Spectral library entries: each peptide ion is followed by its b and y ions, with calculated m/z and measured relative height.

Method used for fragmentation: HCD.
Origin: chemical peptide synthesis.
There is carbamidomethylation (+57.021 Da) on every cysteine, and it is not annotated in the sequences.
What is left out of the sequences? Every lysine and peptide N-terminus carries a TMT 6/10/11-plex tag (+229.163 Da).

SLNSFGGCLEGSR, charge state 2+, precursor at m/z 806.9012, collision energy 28
175.12, Intensität 50 = y_1
317.20, Intensität 54 = b_1
319.17, Intensität 100 = y_3
430.29, Intensität 50 = b_2
448.22, Intensität 12 = y_4
544.33, Intensität 48 = b_3
561.30, Intensität 8 = y_5
631.36, Intensität 32 = b_4
721.33, Intensität 9 = y_6
778.43, Intensität 37 = b_5
835.37, Intensität 35 = y_8
892.47, Intensität 18 = b_7
982.44, Intensität 23 = y_9
1052.50, Intensität 25 = b_8
1069.47, Intensität 38 = y_10
1165.59, Intensität 18 = b_9
1183.52, Intensität 38 = y_11
1294.63, Intensität 41 = b_10
1296.60, Intensität 23 = y_12
1438.68, Intensität 9 = b_12

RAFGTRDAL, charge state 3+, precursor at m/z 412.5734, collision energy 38
132.10, Intensität 63 = y_1
193.64, Intensität 63 = b_1^2
203.14, Intensität 11 = y_2
229.16, Intensität 11 = b_2^2
302.69, Intensität 4 = b_3^2
331.20, Intensität 11 = b_4^2
381.73, Intensität 33 = b_5^2
459.78, Intensität 11 = b_6^2
474.27, Intensität 19 = y_4
575.31, Intensität 26 = y_5
632.34, Intensität 100 = y_6
762.45, Intensität 7 = b_5
779.40, Intensität 30 = y_7
850.44, Intensität 19 = y_8

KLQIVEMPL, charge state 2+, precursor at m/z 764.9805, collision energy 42
229.15, Intensität 100 = y_2
360.20, Intensität 3 = y_3
471.33, Intensität 89 = b_4^2
520.87, Intensität 71 = b_5^2
585.39, Intensität 63 = b_6^2
587.43, Intensität 29 = b_1
650.91, Intensität 2 = b_7^2
700.51, Intensität 14 = b_2
828.57, Intensität 35 = b_3
941.65, Intensität 20 = b_4
1040.72, Intensität 12 = b_5
1169.77, Intensität 14 = b_6

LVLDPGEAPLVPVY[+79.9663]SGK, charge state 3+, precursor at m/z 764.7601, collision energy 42
343.25, Intensität 20 = b_1
376.28, Intensität 13 = y_1
431.72, Intensität 7 = y_5^2
433.30, Intensität 17 = y_2
442.32, Intensität 24 = b_2
480.24, Intensität 36 = y_6^2
520.33, Intensität 28 = y_3
555.41, Intensität 16 = b_3
670.43, Intensität 100 = b_4
763.36, Intensität 35 = y_4
767.49, Intensität 2 = b_5
824.51, Intensität 14 = b_6
862.43, Intensität 9 = y_5
953.55, Intensität 20 = b_7
959.48, Intensität 35 = y_6
1024.59, Intensität 22 = b_8
1058.55, Intensität 1 = y_7
1121.64, Intensität 2 = b_9
1234.72, Intensität 2 = b_10

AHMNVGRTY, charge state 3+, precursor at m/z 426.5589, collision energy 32
182.08, Intensität 3 = y_1
219.64, Intensität 20 = b_2^2
283.13, Intensität 3 = y_2
285.16, Intensität 5 = b_3^2
301.21, Intensität 32 = b_1
342.18, Intensität 22 = b_4^2
391.71, Intensität 2 = b_5^2
420.22, Intensität 2 = b_6^2
438.27, Intensität 100 = b_2
489.23, Intensität 1 = y_8^2
496.25, Intensität 37 = y_4
569.31, Intensität 6 = b_3
595.32, Intensität 31 = y_5
683.35, Intensität 5 = b_4
709.36, Intensität 50 = y_6
840.40, Intensität 10 = y_7

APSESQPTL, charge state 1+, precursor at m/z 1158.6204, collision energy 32
233.15, Intensität 6 = y_2
301.21, Intensität 76 = b_1
330.20, Intensität 20 = y_3
398.26, Intensität 6 = b_2
458.26, Intensität 3 = y_4
485.29, Intensität 12 = b_3
614.33, Intensität 44 = b_4
701.37, Intensität 43 = b_5
829.43, Intensität 100 = b_6
858.42, Intensität 22 = y_8
926.48, Intensität 4 = b_7
1027.53, Intensität 8 = b_8

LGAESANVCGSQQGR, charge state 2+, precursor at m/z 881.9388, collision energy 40
175.12, Intensität 48 = y_1
232.14, Intensität 11 = y_2
343.25, Intensität 42 = b_1
360.20, Intensität 8 = y_3
400.28, Intensität 100 = b_2
471.31, Intensität 28 = b_3
488.26, Intensität 8 = y_4
575.29, Intensität 7 = y_5
600.36, Intensität 43 = b_4
687.39, Intensität 32 = b_5
758.42, Intensität 22 = b_6
792.34, Intensität 17 = y_7
872.47, Intensität 69 = b_7
891.41, Intensität 7 = y_8
971.54, Intensität 13 = b_8
1005.45, Intensität 8 = y_9
1076.49, Intensität 12 = y_10
1131.57, Intensität 8 = b_9
1163.52, Intensität 27 = y_11
1292.56, Intensität 12 = y_12
1420.62, Intensität 26 = y_14

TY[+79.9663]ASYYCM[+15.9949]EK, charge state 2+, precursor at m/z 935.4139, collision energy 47
331.22, Intensität 100 = b_1
376.28, Intensität 62 = y_1
505.32, Intensität 20 = y_2
574.25, Intensität 36 = b_2
645.28, Intensität 27 = b_3
652.35, Intensität 15 = y_3
732.32, Intensität 22 = b_4
895.38, Intensität 8 = b_5
1058.44, Intensität 5 = b_6

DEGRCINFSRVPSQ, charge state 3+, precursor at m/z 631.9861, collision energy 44
147.08, Intensität 65 = y_1
234.11, Intensität 72 = y_2
331.16, Intensität 63 = y_3
344.18, Intensität 37 = b_4^2
345.20, Intensität 100 = b_1
424.20, Intensität 20 = b_5^2
430.23, Intensität 8 = y_4
474.24, Intensität 48 = b_2
480.74, Intensität 10 = b_6^2
531.26, Intensität 33 = b_3
537.76, Intensität 72 = b_7^2
586.33, Intensität 7 = y_5
611.30, Intensität 17 = b_8^2
654.81, Intensität 27 = b_9^2
673.36, Intensität 18 = y_6
687.36, Intensität 8 = b_4
710.86, Intensität 42 = y_12^2
775.38, Intensität 12 = y_13^2
820.43, Intensität 17 = y_7
847.39, Intensität 4 = b_5
934.47, Intensität 21 = y_8
1047.56, Intensität 8 = y_9
1207.59, Intensität 6 = y_10
1308.62, Intensität 4 = b_9
1420.71, Intensität 3 = y_12

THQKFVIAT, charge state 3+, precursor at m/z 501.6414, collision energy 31
120.07, Intensität 9 = y_1
191.10, Intensität 7 = y_2
234.64, Intensität 3 = b_2^2
298.67, Intensität 17 = b_3^2
331.22, Intensität 3 = b_1
468.28, Intensität 20 = b_2
477.30, Intensität 38 = b_4^2
550.83, Intensität 58 = b_5^2
596.34, Intensität 1 = b_3
600.37, Intensität 100 = b_6^2
656.91, Intensität 35 = b_7^2
692.43, Intensität 12 = b_8^2